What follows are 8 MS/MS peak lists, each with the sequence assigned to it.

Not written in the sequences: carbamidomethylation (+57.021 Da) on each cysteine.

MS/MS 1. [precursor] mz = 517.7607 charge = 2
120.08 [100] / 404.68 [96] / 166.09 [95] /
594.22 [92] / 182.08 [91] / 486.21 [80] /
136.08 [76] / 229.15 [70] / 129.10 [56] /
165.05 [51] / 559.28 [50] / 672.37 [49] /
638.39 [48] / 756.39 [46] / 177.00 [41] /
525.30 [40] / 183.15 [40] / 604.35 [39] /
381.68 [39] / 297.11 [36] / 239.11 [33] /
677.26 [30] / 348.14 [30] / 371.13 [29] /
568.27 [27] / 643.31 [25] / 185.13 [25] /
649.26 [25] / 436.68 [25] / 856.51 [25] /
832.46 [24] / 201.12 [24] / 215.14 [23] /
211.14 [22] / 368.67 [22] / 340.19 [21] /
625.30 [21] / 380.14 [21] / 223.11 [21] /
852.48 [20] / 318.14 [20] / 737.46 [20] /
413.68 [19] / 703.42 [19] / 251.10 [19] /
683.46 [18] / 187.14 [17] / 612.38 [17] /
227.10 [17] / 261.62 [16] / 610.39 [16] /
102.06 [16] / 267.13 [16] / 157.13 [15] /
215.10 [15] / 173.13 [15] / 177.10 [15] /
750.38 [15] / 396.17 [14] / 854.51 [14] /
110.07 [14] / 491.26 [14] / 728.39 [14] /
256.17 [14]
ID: THTIDLSTF - high, 90%
PTMs: none | Matched intensity: 14% | Protein: Ig-like domain-containing protein (wrk-1, Q5WRR1) | Measured neutral mass: 1033.507 Da
Fragment annotation:
120.08 [100] [immonium F] / 404.68 [96] [?] / 166.09 [95] [y_1] /
594.22 [92] [?] / 182.08 [91] [?] / 486.21 [80] [?] /
136.08 [76] [?] / 229.15 [70] [?] / 129.10 [56] [?] /
165.05 [51] [?] / 559.28 [50] [?] / 672.37 [49] [?] /
638.39 [48] [?] / 756.39 [46] [?] / 177.00 [41] [?] /
525.30 [40] [?] / 183.15 [40] [?] / 604.35 [39] [?] /
381.68 [39] [?] / 297.11 [36] [?] / 239.11 [33] [b_2] /
677.26 [30] [?] / 348.14 [30] [?] / 371.13 [29] [?] /
568.27 [27] [b_5] / 643.31 [25] [?] / 185.13 [25] [?] /
649.26 [25] [?] / 436.68 [25] [?] / 856.51 [25] [?] /
832.46 [24] [?] / 201.12 [24] [?] / 215.14 [23] [?] /
211.14 [22] [?] / 368.67 [22] [?] / 340.19 [21] [?] /
625.30 [21] [?] / 380.14 [21] [?] / 223.11 [21] [?] /
852.48 [20] [?] / 318.14 [20] [?] / 737.46 [20] [?] /
413.68 [19] [?] / 703.42 [19] [?] / 251.10 [19] [?] /
683.46 [18] [?] / 187.14 [17] [?] / 612.38 [17] [?] /
227.10 [17] [?] / 261.62 [16] [?] / 610.39 [16] [?] /
102.06 [16] [?] / 267.13 [16] [y_2] / 157.13 [15] [?] /
215.10 [15] [?] / 173.13 [15] [?] / 177.10 [15] [?] /
750.38 [15] [b_7-H2O] / 396.17 [14] [?] / 854.51 [14] [?] /
110.07 [14] [immonium H] / 491.26 [14] [?] / 728.39 [14] [?] /
256.17 [14] [?]

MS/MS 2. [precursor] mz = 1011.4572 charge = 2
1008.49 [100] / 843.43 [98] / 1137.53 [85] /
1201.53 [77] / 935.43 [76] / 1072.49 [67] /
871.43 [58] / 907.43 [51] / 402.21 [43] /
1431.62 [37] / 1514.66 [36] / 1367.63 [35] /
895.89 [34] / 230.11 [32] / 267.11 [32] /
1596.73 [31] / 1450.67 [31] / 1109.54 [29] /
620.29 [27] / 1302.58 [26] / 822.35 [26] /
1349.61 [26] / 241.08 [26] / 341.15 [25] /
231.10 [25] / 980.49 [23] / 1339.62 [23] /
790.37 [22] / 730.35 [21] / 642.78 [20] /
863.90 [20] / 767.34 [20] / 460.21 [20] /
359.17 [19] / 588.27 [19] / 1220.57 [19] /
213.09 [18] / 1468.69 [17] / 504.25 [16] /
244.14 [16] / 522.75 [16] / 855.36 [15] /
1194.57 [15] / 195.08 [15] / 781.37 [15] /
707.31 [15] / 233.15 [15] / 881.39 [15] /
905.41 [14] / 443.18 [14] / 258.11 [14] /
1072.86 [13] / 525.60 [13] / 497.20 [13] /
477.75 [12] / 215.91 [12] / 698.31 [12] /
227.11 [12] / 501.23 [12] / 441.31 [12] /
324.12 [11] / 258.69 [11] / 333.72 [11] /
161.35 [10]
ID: SRDQTM[+15.9949]SIHETETQETL - very high, 99%
PTMs: oxidation on M6 | Matched intensity: 49% | Protein: U3 small nucleolar RNA-associated protein 13 C-terminal domain-containing protein (CELE_Y53C12B.1, O18215) | Measured neutral mass: 2020.900 Da
Fragment annotation:
1008.49 [100] [b_9-CH4SO] / 843.43 [98] [?] / 1137.53 [85] [b_10-CH4SO] /
1201.53 [77] [b_10] / 935.43 [76] [b_8] / 1072.49 [67] [b_9] /
871.43 [58] [b_8-CH4SO] / 907.43 [51] [a_8] / 402.21 [43] [?] /
1431.62 [37] [b_12] / 1514.66 [36] [b_13-H2O] / 1367.63 [35] [b_12-CH4SO] /
895.89 [34] [?] / 230.11 [32] [?] / 267.11 [32] [?] /
1596.73 [31] [b_14-CH4SO] / 1450.67 [31] [?] / 1109.54 [29] [?] /
620.29 [27] [?] / 1302.58 [26] [b_11] / 822.35 [26] [b_7] /
1349.61 [26] [?] / 241.08 [26] [?] / 341.15 [25] [?] /
231.10 [25] [?] / 980.49 [23] [?] / 1339.62 [23] [?] /
790.37 [22] [?] / 730.35 [21] [?] / 642.78 [20] [b_11-H2O²⁺] /
863.90 [20] [?] / 767.34 [20] [?] / 460.21 [20] [internal TETQ] /
359.17 [19] [b_3] / 588.27 [19] [b_5] / 1220.57 [19] [?] /
213.09 [18] [?] / 1468.69 [17] [?] / 504.25 [16] [?] /
244.14 [16] [b_2] / 522.75 [16] [?] / 855.36 [15] [?] /
1194.57 [15] [?] / 195.08 [15] [?] / 781.37 [15] [?] /
707.31 [15] [b_12-H2O²⁺] / 233.15 [15] [y_2] / 881.39 [15] [?] /
905.41 [14] [?] / 443.18 [14] [?] / 258.11 [14] [?] /
1072.86 [13] [?] / 525.60 [13] [?] / 497.20 [13] [internal HETE] /
477.75 [12] [?] / 215.91 [12] [?] / 698.31 [12] [?] /
227.11 [12] [b_2-NH3] / 501.23 [12] [?] / 441.31 [12] [?] /
324.12 [11] [?] / 258.69 [11] [?] / 333.72 [11] [?] /
161.35 [10] [?]

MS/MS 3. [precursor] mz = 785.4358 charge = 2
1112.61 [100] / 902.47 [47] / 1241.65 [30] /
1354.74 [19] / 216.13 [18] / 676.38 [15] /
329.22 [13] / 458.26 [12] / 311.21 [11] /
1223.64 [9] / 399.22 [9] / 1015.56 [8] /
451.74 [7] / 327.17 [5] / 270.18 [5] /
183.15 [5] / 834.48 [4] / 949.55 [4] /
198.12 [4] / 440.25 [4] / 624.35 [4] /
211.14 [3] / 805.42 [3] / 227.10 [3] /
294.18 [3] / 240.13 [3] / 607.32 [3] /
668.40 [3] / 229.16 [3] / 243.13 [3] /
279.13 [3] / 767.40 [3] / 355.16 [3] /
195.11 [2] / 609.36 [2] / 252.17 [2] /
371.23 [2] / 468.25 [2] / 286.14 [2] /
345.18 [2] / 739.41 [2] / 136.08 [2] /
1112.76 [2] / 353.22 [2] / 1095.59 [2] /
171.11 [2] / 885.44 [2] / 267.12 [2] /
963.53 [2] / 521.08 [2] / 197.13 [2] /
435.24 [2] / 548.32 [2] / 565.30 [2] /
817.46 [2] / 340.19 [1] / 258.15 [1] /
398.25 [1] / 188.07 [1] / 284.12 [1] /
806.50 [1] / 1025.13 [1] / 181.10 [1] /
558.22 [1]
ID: SKIEPLPEGAIRPY - very high, 99%
PTMs: none | Matched intensity: 81% | Protein: UTP--glucose-1-phosphate uridylyltransferase (rml-1, Q9XUS5) | Measured neutral mass: 1568.857 Da
Fragment annotation:
1112.61 [100] [y_10] / 902.47 [47] [y_8] / 1241.65 [30] [y_11] /
1354.74 [19] [y_12] / 216.13 [18] [b_2] / 676.38 [15] [y_6] /
329.22 [13] [b_3] / 458.26 [12] [b_4] / 311.21 [11] [b_3-H2O] /
1223.64 [9] [y_11-H2O] / 399.22 [9] [?] / 1015.56 [8] [y_9] /
451.74 [7] [y_8²⁺] / 327.17 [5] [?] / 270.18 [5] [?] /
183.15 [5] [internal PL-CO] / 834.48 [4] [?] / 949.55 [4] [?] /
198.12 [4] [b_2-H2O] / 440.25 [4] [b_4-H2O] / 624.35 [4] [internal PEGAIR] /
211.14 [3] [internal PL] / 805.42 [3] [y_7] / 227.10 [3] [internal EP] /
294.18 [3] [?] / 240.13 [3] [?] / 607.32 [3] [?] /
668.40 [3] [b_6] / 229.16 [3] [?] / 243.13 [3] [internal IE] /
279.13 [3] [y_2] / 767.40 [3] [?] / 355.16 [3] [internal PEGA] /
195.11 [2] [?] / 609.36 [2] [?] / 252.17 [2] [?] /
371.23 [2] [internal KIE] / 468.25 [2] [internal PEGAI] / 286.14 [2] [?] /
345.18 [2] [?] / 739.41 [2] [?] / 136.08 [2] [immonium Y] /
1112.76 [2] [?] / 353.22 [2] [internal KIE-H2O] / 1095.59 [2] [y_10-NH3] /
171.11 [2] [?] / 885.44 [2] [?] / 267.12 [2] [?] /
963.53 [2] [?] / 521.08 [2] [?] / 197.13 [2] [?] /
435.24 [2] [y_3] / 548.32 [2] [y_4] / 565.30 [2] [internal PLPEGA] /
817.46 [2] [?] / 340.19 [1] [internal IEP] / 258.15 [1] [?] /
398.25 [1] [internal GAIR] / 188.07 [1] [?] / 284.12 [1] [internal PEG] /
806.50 [1] [?] / 1025.13 [1] [?] / 181.10 [1] [?] /
558.22 [1] [?]

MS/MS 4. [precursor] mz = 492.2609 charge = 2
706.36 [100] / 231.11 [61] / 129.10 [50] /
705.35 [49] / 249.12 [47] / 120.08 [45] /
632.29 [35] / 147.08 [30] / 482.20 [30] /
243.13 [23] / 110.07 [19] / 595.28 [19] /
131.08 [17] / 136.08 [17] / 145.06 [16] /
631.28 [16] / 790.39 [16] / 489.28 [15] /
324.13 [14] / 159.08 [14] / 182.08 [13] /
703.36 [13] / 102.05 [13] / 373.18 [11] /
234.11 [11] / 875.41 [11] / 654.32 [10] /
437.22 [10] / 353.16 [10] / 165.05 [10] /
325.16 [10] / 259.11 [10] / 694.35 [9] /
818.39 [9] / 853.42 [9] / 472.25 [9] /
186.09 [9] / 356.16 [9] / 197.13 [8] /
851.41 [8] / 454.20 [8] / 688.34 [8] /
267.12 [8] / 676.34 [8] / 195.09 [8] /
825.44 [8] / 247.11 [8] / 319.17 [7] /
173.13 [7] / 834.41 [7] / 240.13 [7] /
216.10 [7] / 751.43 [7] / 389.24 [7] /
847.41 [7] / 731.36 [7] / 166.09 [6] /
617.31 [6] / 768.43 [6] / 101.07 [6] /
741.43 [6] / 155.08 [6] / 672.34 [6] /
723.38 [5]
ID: SAGHELKEL - very high, 99%
PTMs: none | Matched intensity: 33% | Protein: Enoyl-CoA hydratase domain-containing protein 3, mitochondrial (ech-2, D1MN80) | Measured neutral mass: 982.507 Da
Fragment annotation:
706.36 [100] [b_7-NH3] / 231.11 [61] [?] / 129.10 [50] [?] /
705.35 [49] [?] / 249.12 [47] [?] / 120.08 [45] [?] /
632.29 [35] [?] / 147.08 [30] [?] / 482.20 [30] [b_5] /
243.13 [23] [y_2-H2O] / 110.07 [19] [immonium H] / 595.28 [19] [b_6] /
131.08 [17] [a_2] / 136.08 [17] [?] / 145.06 [16] [?] /
631.28 [16] [?] / 790.39 [16] [?] / 489.28 [15] [?] /
324.13 [14] [internal GHE] / 159.08 [14] [b_2] / 182.08 [13] [?] /
703.36 [13] [?] / 102.05 [13] [immonium E] / 373.18 [11] [?] /
234.11 [11] [?] / 875.41 [11] [?] / 654.32 [10] [?] /
437.22 [10] [internal GHEL] / 353.16 [10] [b_4] / 165.05 [10] [?] /
325.16 [10] [a_4] / 259.11 [10] [?] / 694.35 [9] [?] /
818.39 [9] [?] / 853.42 [9] [?] / 472.25 [9] [?] /
186.09 [9] [?] / 356.16 [9] [?] / 197.13 [8] [?] /
851.41 [8] [?] / 454.20 [8] [a_5] / 688.34 [8] [?] /
267.12 [8] [?] / 676.34 [8] [?] / 195.09 [8] [?] /
825.44 [8] [y_7] / 247.11 [8] [?] / 319.17 [7] [?] /
173.13 [7] [?] / 834.41 [7] [b_8-H2O] / 240.13 [7] [?] /
216.10 [7] [b_3] / 751.43 [7] [?] / 389.24 [7] [y_3] /
847.41 [7] [?] / 731.36 [7] [?] / 166.09 [6] [?] /
617.31 [6] [?] / 768.43 [6] [y_6] / 101.07 [6] [?] /
741.43 [6] [?] / 155.08 [6] [?] / 672.34 [6] [?] /
723.38 [5] [b_7]

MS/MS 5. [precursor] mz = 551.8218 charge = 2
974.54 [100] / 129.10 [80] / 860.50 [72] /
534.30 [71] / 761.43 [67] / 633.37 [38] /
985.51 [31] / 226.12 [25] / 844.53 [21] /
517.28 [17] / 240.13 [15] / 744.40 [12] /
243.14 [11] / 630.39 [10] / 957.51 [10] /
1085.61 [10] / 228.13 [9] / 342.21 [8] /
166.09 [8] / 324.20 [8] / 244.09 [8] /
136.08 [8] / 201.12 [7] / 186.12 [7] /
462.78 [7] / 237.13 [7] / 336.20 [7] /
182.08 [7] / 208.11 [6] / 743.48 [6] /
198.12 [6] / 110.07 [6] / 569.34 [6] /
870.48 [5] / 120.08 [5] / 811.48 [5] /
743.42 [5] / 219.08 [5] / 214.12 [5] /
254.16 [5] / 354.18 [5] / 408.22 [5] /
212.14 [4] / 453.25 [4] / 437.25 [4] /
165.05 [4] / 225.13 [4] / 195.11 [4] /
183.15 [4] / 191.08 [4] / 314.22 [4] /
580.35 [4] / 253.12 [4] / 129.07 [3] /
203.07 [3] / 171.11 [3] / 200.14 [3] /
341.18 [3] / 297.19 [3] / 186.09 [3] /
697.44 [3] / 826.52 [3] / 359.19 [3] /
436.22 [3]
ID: KNVQVPRVY - very high, 99%
PTMs: none | Matched intensity: 61% | Measured neutral mass: 1101.629 Da
Fragment annotation:
974.54 [100] [y_8] / 129.10 [80] [?] / 860.50 [72] [y_7] /
534.30 [71] [y_4] / 761.43 [67] [y_6] / 633.37 [38] [y_5] /
985.51 [31] [?] / 226.12 [25] [b_2-NH3] / 844.53 [21] [?] /
517.28 [17] [y_4-NH3] / 240.13 [15] [?] / 744.40 [12] [y_6-NH3] /
243.14 [11] [b_2] / 630.39 [10] [?] / 957.51 [10] [y_8-NH3] /
1085.61 [10] [?] / 228.13 [9] [internal VQ] / 342.21 [8] [b_3] /
166.09 [8] [?] / 324.20 [8] [b_3-H2O] / 244.09 [8] [?] /
136.08 [8] [immonium Y] / 201.12 [7] [?] / 186.12 [7] [internal NV-CO] /
462.78 [7] [?] / 237.13 [7] [?] / 336.20 [7] [?] /
182.08 [7] [y_1] / 208.11 [6] [?] / 743.48 [6] [?] /
198.12 [6] [?] / 110.07 [6] [?] / 569.34 [6] [b_5] /
870.48 [5] [?] / 120.08 [5] [?] / 811.48 [5] [?] /
743.42 [5] [?] / 219.08 [5] [?] / 214.12 [5] [internal NV] /
254.16 [5] [internal PR] / 354.18 [5] [?] / 408.22 [5] [?] /
212.14 [4] [?] / 453.25 [4] [b_4-NH3] / 437.25 [4] [y_3] /
165.05 [4] [?] / 225.13 [4] [b_2-H2O] / 195.11 [4] [?] /
183.15 [4] [?] / 191.08 [4] [?] / 314.22 [4] [a_3] /
580.35 [4] [?] / 253.12 [4] [?] / 129.07 [3] [?] /
203.07 [3] [?] / 171.11 [3] [?] / 200.14 [3] [internal VQ-CO] /
341.18 [3] [?] / 297.19 [3] [?] / 186.09 [3] [?] /
697.44 [3] [?] / 826.52 [3] [?] / 359.19 [3] [?] /
436.22 [3] [?]

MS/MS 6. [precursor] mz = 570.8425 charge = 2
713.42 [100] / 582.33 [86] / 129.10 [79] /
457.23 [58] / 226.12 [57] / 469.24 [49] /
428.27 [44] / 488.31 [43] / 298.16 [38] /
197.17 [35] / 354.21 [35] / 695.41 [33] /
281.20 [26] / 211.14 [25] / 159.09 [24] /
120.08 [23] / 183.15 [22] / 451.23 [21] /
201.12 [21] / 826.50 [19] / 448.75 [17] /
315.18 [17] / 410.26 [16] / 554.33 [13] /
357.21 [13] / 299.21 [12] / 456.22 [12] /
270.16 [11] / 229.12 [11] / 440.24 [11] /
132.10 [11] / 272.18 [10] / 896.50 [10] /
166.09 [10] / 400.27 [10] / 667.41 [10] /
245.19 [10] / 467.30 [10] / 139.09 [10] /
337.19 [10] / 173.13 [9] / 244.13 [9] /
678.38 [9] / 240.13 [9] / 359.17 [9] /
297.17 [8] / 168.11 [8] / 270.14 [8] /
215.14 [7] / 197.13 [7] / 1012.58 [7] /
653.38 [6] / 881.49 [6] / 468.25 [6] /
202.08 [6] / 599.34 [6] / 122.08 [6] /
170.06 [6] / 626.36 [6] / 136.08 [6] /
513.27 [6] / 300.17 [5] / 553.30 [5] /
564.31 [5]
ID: KWLPQKDLL - very high, 99%
PTMs: none | Matched intensity: 51% | Measured neutral mass: 1139.670 Da
Fragment annotation:
713.42 [100] [y_6] / 582.33 [86] [internal PQKDL] / 129.10 [79] [?] /
457.23 [58] [?] / 226.12 [57] [?] / 469.24 [49] [internal PQKD] /
428.27 [44] [b_3] / 488.31 [43] [y_4] / 298.16 [38] [b_2-NH3] /
197.17 [35] [?] / 354.21 [35] [internal PQK] / 695.41 [33] [y_6-H2O] /
281.20 [26] [?] / 211.14 [25] [?] / 159.09 [24] [immonium W] /
120.08 [23] [?] / 183.15 [22] [?] / 451.23 [21] [?] /
201.12 [21] [?] / 826.50 [19] [y_7] / 448.75 [17] [b_7²⁺] /
315.18 [17] [b_2] / 410.26 [16] [b_3-H2O] / 554.33 [13] [?] /
357.21 [13] [y_6²⁺] / 299.21 [12] [?] / 456.22 [12] [?] /
270.16 [11] [?] / 229.12 [11] [?] / 440.24 [11] [b_7-NH3²⁺] /
132.10 [11] [y_1] / 272.18 [10] [?] / 896.50 [10] [b_7] /
166.09 [10] [?] / 400.27 [10] [a_3] / 667.41 [10] [?] /
245.19 [10] [y_2] / 467.30 [10] [internal LPQK] / 139.09 [10] [?] /
337.19 [10] [?] / 173.13 [9] [?] / 244.13 [9] [?] /
678.38 [9] [?] / 240.13 [9] [?] / 359.17 [9] [?] /
297.17 [8] [b_2-H2O] / 168.11 [8] [?] / 270.14 [8] [?] /
215.14 [7] [?] / 197.13 [7] [?] / 1012.58 [7] [y_8] /
653.38 [6] [b_5] / 881.49 [6] [?] / 468.25 [6] [?] /
202.08 [6] [?] / 599.34 [6] [y_5-NH3] / 122.08 [6] [?] /
170.06 [6] [?] / 626.36 [6] [?] / 136.08 [6] [?] /
513.27 [6] [?] / 300.17 [5] [y_5-NH3²⁺] / 553.30 [5] [?] /
564.31 [5] [?]

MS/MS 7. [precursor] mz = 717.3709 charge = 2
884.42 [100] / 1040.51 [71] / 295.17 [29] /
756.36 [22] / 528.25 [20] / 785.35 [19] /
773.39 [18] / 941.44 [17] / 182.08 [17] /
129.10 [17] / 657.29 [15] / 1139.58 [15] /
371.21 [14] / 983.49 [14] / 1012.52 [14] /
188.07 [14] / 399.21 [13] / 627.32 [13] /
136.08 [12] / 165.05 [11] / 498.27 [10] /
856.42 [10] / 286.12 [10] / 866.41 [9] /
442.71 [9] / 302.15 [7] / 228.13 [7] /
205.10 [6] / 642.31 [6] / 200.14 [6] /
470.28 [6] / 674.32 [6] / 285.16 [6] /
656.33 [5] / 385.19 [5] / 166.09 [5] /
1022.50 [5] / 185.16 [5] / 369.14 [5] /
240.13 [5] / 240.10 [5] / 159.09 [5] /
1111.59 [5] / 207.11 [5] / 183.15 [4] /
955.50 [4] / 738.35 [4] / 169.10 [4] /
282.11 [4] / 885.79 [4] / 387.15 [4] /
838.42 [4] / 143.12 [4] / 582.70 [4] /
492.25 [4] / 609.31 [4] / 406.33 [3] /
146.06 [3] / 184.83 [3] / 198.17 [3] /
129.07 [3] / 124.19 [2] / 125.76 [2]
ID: VPMGIEEQVGVIY - high, 95%
PTMs: none | Matched intensity: 67% | Protein: ATP synthase subunit alpha, mitochondrial (atp-1, Q9XXK1) | Measured neutral mass: 1432.727 Da
Fragment annotation:
884.42 [100] [b_8] / 1040.51 [71] [b_10] / 295.17 [29] [y_2] /
756.36 [22] [b_7] / 528.25 [20] [internal PMGIE] / 785.35 [19] [?] /
773.39 [18] [?] / 941.44 [17] [?] / 182.08 [17] [y_1] /
129.10 [17] [?] / 657.29 [15] [internal PMGIEE] / 1139.58 [15] [b_11] /
371.21 [14] [?] / 983.49 [14] [b_9] / 1012.52 [14] [a_10] /
188.07 [14] [?] / 399.21 [13] [internal PMGI] / 627.32 [13] [b_6] /
136.08 [12] [immonium Y] / 165.05 [11] [?] / 498.27 [10] [b_5] /
856.42 [10] [a_8] / 286.12 [10] [internal PMG] / 866.41 [9] [b_8-H2O] /
442.71 [9] [?] / 302.15 [7] [internal MGI] / 228.13 [7] [internal QV] /
205.10 [6] [?] / 642.31 [6] [?] / 200.14 [6] [internal QV-CO] /
470.28 [6] [a_5] / 674.32 [6] [?] / 285.16 [6] [internal QVG] /
656.33 [5] [?] / 385.19 [5] [b_4] / 166.09 [5] [?] /
1022.50 [5] [b_10-H2O] / 185.16 [5] [?] / 369.14 [5] [internal EEQ-H2O] /
240.13 [5] [?] / 240.10 [5] [?] / 159.09 [5] [?] /
1111.59 [5] [a_11] / 207.11 [5] [?] / 183.15 [4] [?] /
955.50 [4] [?] / 738.35 [4] [b_7-H2O] / 169.10 [4] [?] /
282.11 [4] [?] / 885.79 [4] [?] / 387.15 [4] [internal EEQ] /
838.42 [4] [?] / 143.12 [4] [?] / 582.70 [4] [?] /
492.25 [4] [?] / 609.31 [4] [b_6-H2O] / 406.33 [3] [?] /
146.06 [3] [?] / 184.83 [3] [?] / 198.17 [3] [?] /
129.07 [3] [?] / 124.19 [2] [?] / 125.76 [2] [?]

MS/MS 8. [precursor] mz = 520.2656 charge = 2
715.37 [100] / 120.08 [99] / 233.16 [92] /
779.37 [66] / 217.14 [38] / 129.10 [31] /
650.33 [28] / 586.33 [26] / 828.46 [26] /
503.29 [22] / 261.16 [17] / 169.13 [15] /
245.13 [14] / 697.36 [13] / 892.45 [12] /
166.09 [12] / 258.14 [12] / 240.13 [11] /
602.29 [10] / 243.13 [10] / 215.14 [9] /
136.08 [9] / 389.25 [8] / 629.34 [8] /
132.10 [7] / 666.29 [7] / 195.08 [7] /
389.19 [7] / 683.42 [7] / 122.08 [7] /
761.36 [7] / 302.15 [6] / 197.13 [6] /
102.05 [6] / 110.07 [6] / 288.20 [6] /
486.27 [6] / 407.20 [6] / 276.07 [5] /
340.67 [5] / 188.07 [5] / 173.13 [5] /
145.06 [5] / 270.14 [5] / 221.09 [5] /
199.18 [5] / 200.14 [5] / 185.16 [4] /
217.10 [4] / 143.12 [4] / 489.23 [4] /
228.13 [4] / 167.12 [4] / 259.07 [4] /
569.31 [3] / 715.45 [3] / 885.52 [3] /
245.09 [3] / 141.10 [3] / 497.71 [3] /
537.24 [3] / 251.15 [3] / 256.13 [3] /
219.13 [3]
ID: FLEM[+15.9949]NTRL - very high, 99%
PTMs: oxidation on M4 | Matched intensity: 62% | Protein: Propionyl-CoA carboxylase alpha chain, mitochondrial (pcca-1, Q19842) | Measured neutral mass: 1038.517 Da
Fragment annotation:
715.37 [100] [y_6-CH4SO] / 120.08 [99] [immonium F] / 233.16 [92] [a_2] /
779.37 [66] [y_6] / 217.14 [38] [?] / 129.10 [31] [?] /
650.33 [28] [y_5] / 586.33 [26] [y_5-CH4SO] / 828.46 [26] [y_7-CH4SO] /
503.29 [22] [y_4] / 261.16 [17] [b_2] / 169.13 [15] [?] /
245.13 [14] [?] / 697.36 [13] [?] / 892.45 [12] [y_7] /
166.09 [12] [?] / 258.14 [12] [?] / 240.13 [11] [?] /
602.29 [10] [?] / 243.13 [10] [internal LE] / 215.14 [9] [internal LE-CO] /
136.08 [9] [?] / 389.25 [8] [y_3] / 629.34 [8] [?] /
132.10 [7] [y_1] / 666.29 [7] [?] / 195.08 [7] [?] /
389.19 [7] [?] / 683.42 [7] [?] / 122.08 [7] [?] /
761.36 [7] [y_6-H2O] / 302.15 [6] [?] / 197.13 [6] [?] /
102.05 [6] [immonium E] / 110.07 [6] [?] / 288.20 [6] [y_2] /
486.27 [6] [y_4-NH3] / 407.20 [6] [?] / 276.07 [5] [?] /
340.67 [5] [?] / 188.07 [5] [?] / 173.13 [5] [?] /
145.06 [5] [?] / 270.14 [5] [?] / 221.09 [5] [?] /
199.18 [5] [?] / 200.14 [5] [?] / 185.16 [4] [?] /
217.10 [4] [?] / 143.12 [4] [?] / 489.23 [4] [?] /
228.13 [4] [?] / 167.12 [4] [?] / 259.07 [4] [?] /
569.31 [3] [?] / 715.45 [3] [?] / 885.52 [3] [?] /
245.09 [3] [?] / 141.10 [3] [?] / 497.71 [3] [?] /
537.24 [3] [?] / 251.15 [3] [?] / 256.13 [3] [?] /
219.13 [3] [?]

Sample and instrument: The biological source of the sample is Caenorhabditis elegans. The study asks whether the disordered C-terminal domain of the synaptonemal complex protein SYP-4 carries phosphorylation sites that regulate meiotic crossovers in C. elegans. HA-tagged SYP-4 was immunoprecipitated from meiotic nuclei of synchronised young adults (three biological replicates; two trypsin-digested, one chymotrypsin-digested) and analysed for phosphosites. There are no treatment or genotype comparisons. Protease: chymotrypsin.